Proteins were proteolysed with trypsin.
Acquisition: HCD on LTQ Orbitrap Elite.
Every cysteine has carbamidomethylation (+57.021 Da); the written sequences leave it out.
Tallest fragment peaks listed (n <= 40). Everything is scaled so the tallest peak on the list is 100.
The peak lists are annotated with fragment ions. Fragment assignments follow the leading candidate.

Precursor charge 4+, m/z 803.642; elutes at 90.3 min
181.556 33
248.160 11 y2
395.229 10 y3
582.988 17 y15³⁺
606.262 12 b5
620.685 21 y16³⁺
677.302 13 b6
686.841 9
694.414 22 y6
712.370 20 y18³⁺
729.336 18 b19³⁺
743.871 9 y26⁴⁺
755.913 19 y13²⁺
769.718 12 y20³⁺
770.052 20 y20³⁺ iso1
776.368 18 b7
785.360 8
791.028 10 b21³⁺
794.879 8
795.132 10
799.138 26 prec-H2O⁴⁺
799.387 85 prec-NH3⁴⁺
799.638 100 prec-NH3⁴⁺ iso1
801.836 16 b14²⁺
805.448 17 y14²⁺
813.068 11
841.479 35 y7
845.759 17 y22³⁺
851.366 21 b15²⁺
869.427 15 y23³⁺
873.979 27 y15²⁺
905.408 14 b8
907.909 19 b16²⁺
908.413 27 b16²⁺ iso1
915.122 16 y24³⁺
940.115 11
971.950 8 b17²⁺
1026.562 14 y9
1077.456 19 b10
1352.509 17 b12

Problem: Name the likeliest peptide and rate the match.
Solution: {"[-17.0265]-QQTQHAVEGDCDIHVLKQDGQFSVLFTK": "99%"}